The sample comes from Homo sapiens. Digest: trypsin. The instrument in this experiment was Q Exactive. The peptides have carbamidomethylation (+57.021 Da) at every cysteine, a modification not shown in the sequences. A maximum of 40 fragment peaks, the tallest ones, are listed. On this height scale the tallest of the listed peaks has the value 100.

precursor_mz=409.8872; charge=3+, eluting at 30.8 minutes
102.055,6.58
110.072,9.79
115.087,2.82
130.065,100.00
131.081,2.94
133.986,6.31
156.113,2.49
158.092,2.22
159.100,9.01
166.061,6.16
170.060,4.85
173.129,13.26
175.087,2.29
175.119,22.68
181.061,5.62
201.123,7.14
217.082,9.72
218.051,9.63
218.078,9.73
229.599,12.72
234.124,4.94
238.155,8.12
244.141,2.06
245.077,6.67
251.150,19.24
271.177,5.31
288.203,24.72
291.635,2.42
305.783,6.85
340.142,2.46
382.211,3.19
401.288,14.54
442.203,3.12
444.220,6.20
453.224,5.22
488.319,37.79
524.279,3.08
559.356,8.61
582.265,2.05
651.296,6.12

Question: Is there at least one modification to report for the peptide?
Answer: Yes, this peptide has oxidation on W3.

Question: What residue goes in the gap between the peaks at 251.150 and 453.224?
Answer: The gap amounts to 202.074; the matching residue is tryptophan (W) with oxidation at residue mass 202.074.

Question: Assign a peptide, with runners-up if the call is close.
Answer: IHW(ox)ESASLLR (90%)

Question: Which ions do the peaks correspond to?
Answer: 175.119 -> y1, 288.203 -> y2, 401.288 -> y3, 488.319 -> y4, 559.356 -> y5, 251.150 -> b2, 453.224 -> b3, 582.265 -> b4, 291.635 -> b4^2+, 158.092 -> y1-17, 271.177 -> y2-17, 102.055 -> imm E, 110.072 -> imm H

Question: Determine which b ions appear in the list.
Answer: b2, b3 and b4.